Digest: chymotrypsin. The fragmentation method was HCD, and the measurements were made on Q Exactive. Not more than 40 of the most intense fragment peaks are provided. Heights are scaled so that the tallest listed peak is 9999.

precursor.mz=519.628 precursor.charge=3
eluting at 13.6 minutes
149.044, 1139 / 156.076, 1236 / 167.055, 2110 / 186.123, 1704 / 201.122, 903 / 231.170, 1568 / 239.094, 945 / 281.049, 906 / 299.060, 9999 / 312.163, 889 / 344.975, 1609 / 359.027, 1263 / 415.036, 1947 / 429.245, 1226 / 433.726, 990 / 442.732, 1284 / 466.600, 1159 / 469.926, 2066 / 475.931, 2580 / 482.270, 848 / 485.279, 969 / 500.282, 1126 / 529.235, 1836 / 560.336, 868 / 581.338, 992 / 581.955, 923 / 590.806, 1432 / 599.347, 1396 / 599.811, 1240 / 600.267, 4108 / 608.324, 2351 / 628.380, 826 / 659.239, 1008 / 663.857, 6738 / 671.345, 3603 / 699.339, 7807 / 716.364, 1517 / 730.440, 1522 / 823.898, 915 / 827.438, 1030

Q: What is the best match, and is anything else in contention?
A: RGDAEAVKGIGSGKVL
Conf.: very strong, 99%

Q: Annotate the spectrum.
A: 231.170 -> y2, 560.336 -> y6, 730.440 -> y8, 529.235 -> b5, 600.267 -> b6, 699.339 -> b7, 827.438 -> b8, 442.732 -> b9^2, 599.811 -> b13^2, 663.857 -> b14^2, 156.076 -> b3-H2O^2, 433.726 -> b9-H2O^2, 590.806 -> b13-H2O^2, 671.345 -> a7, 186.123 -> int KG